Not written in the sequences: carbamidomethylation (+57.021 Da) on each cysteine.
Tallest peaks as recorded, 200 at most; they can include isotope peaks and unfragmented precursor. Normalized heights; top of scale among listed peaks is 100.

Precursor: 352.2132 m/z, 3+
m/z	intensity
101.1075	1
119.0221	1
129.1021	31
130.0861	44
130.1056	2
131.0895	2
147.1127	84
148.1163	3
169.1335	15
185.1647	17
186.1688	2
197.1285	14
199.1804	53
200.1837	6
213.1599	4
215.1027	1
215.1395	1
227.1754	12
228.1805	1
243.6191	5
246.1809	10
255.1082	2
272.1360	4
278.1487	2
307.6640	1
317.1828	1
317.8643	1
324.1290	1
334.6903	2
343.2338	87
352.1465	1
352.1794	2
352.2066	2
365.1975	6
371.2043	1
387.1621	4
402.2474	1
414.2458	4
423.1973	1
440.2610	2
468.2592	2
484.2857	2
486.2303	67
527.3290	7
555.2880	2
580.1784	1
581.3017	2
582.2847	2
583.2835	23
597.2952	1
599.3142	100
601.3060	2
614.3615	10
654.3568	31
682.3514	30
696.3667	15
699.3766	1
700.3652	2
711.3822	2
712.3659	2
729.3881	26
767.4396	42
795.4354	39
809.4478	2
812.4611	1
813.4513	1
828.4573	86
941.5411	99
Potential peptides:
1. ILVDRDPVK (0.99)
Mods: none
Elemental formula: C47H83N13O14
Precursor mass error: -0.4 ppm
Bonds covered: 7 of 8
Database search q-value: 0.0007
Observed mass: 1053.618 Da
Order not fixed by the main ion series: R5-D6
Peak identities: 147.1127 y1, 246.1809 y2, 343.2338 y3, 614.3615 y5, 729.3881 y6, 365.1975 y6(2+), 828.4573 y7, 941.5411 y8, 227.1754 b2, 809.4478 b7, 129.1021 y1-H2O, 130.0861 y1-NH3, 711.3822 y6-H2O, 712.3659 y6-NH3, 199.1804 a2, 169.1335 PV-CO internal, 185.1647 LV-CO internal, 197.1285 PV internal, 213.1599 LV internal, 215.1027 VD internal, 272.1360 DR internal, 371.2043 VDR internal, 387.1621 DRD internal, 468.2592 RDPV internal, 484.2857 LVDR internal, 486.2303 VDRD internal, 101.1075 imm K, 130.1056 y1-H2O iso1, 131.0895 y1-NH3 iso1, 148.1163 y1 iso1, 186.1688 LV-CO internal iso1, 200.1837 a2 iso1, 228.1805 b2 iso1

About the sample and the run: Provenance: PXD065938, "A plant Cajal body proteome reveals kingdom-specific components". Organism of origin: Nicotiana benthamiana. Experimental condition: material: leaf nuclear fractions and isolated Cajal bodies; extract: fluorescence-activated sorted nuclei and particles, crosslink reversed; method: label-free, Orbitrap Exploris 480, top20 HCD; pooled peak list. Cleaved with trypsin. Processing: isotope clusters collapsed and converted to charge 1; other peaks left as measured.